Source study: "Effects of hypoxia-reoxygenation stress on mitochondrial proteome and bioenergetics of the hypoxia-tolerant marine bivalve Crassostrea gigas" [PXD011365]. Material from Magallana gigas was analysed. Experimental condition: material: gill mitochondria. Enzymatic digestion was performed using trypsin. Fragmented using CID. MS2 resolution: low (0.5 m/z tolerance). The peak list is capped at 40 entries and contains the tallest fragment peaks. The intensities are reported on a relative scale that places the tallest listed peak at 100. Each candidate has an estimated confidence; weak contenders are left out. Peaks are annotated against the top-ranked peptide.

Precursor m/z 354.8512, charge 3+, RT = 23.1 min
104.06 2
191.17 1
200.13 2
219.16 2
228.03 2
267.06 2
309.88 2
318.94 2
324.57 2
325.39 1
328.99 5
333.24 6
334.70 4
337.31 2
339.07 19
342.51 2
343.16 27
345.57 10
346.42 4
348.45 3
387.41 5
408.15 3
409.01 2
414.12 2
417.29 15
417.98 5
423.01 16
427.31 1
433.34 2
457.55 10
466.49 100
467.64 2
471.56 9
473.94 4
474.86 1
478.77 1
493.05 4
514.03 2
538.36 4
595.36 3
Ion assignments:
- y8²⁺, 466.49
- y7²⁺, 423.01
- y8-H2O²⁺ or y8-NH3²⁺, 457.55
- y6²⁺, 387.41
- b6²⁺, 328.99
Putative peptide: MSAHQTFLK
How sure: probable
Not ruled out: none
Mass error: -1.0 ppm; Explained intensity: 47%; Order taken from the database: H4-T6, F7-K9